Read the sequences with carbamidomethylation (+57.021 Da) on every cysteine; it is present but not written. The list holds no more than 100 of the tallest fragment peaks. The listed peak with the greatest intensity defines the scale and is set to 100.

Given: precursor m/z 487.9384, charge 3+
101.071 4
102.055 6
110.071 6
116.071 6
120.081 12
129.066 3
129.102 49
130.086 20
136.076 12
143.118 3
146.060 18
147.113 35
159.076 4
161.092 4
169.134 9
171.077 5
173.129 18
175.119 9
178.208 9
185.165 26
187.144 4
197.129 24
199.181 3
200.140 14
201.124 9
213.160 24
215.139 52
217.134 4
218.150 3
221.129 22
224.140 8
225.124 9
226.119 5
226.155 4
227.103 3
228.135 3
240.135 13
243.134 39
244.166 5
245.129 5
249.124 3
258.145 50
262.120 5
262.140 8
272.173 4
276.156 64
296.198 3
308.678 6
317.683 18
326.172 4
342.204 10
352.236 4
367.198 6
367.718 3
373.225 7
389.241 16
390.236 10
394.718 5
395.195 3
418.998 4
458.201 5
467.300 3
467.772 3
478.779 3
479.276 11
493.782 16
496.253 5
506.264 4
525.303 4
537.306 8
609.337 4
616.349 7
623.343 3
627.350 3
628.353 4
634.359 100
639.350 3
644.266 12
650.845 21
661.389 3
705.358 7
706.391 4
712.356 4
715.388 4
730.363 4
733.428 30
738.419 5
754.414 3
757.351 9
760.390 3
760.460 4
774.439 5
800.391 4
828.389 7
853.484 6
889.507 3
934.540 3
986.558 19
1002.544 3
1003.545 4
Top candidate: unknown

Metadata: Origin (species): Borreliella burgdorferi.